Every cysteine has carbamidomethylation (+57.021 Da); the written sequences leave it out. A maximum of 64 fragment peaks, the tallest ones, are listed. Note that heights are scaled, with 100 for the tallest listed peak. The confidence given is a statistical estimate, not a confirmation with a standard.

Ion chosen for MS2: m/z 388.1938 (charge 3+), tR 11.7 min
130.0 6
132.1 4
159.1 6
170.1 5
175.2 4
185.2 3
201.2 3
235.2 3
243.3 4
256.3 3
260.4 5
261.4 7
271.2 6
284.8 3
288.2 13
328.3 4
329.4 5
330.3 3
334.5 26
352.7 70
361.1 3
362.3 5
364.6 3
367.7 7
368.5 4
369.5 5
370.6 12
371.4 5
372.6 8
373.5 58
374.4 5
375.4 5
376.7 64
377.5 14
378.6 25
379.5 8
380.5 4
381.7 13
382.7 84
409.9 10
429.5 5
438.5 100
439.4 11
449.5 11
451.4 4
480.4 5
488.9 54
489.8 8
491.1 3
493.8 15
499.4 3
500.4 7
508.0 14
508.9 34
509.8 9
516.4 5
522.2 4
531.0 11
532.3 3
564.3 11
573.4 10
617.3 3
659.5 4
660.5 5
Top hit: WTGYSGHINK
Conf.: 99%
Not ruled out: none close
Monoisotopic mass: 1161.5567 Da; Mass error: +2.5 ppm; Intensity explained: 26%; Bond coverage: 5 of 9; Source protein: cytochrome-b5 reductase (LINJ_22_0590, A4HZV5); Order taken from the database: S5-N9
Fragment ions: 288.2 -> b_2, 409.9 -> y_7²⁺, 438.5 -> y_8²⁺, 488.9 -> y_9²⁺, 508.0 -> b_4, 508.9 -> b_9²⁺

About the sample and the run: Sample species: Leishmania infantum. Sample conditions: material: promastigote cells; genotype: 3xmyc-mCherry::CUL1 tagged; treatment: anti-myc pull-down, bait CUL1; extract: anti-myc immunoprecipitate, on-bead tryptic digest. The protease used was trypsin. The spectra come from LTQ Orbitrap Velos, and fragmentation was by CID. Low-resolution MS/MS; allow 0.5 m/z on fragment masses.